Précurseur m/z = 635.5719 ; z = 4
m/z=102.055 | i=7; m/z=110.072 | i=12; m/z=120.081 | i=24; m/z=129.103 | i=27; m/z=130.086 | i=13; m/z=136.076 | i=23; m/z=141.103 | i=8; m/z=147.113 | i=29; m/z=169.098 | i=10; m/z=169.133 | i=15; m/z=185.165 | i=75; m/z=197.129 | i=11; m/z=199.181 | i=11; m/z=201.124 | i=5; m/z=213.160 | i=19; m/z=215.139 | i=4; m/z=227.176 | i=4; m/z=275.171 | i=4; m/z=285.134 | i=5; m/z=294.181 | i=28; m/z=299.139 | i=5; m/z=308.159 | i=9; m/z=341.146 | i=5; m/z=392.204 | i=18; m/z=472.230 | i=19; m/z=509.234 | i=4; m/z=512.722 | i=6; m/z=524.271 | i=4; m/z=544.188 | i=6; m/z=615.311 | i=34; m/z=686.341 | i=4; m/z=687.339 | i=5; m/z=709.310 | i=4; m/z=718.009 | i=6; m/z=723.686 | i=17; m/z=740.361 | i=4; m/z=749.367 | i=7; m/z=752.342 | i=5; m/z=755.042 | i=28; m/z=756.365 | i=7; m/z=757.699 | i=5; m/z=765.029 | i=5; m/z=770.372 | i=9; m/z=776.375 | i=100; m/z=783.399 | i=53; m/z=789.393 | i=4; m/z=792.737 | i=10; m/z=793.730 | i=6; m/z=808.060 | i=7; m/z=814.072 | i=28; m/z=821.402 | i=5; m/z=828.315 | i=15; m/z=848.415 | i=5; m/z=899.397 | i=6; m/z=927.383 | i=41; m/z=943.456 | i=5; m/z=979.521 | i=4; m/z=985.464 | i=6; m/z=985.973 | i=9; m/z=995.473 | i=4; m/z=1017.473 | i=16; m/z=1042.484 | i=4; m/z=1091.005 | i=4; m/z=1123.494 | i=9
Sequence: VLGTPTREQIREM(ox)NPNYTEFK
Probability correct: 0.90
Formula: C110H175N31O36S | Mass error: +1.9 ppm | Backbone bonds with an ion: 8 of 20 | Neutral mass: 2538.258 Da | Residues the ladder does not order: G3-T4, P5-T6, R7-N16, T18-E19
Annotated peaks: {"imm(E)": 102.055, "imm(F)": 120.081, "y(1)-H2O": 129.103, "y(1)-NH3": 130.086, "imm(Y)": 136.076, "y(1)": 147.113, "a(2)": 185.165, "b(2)": 213.160, "y(2)": 294.181, "y(4)": 524.271, "y(5)": 687.339, "y(17)^3": 723.686, "b(19)^3": 749.367, "y(12)-H2O^2": 770.372, "y(19)^3": 776.375, "y(20)^3": 814.072, "y(15)^2": 985.973}

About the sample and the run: Species of origin: Homo sapiens. The sample: method: Q Exactive, LC-MS/MS. Proteins were digested with trypsin. Peptide fragmentation: HCD.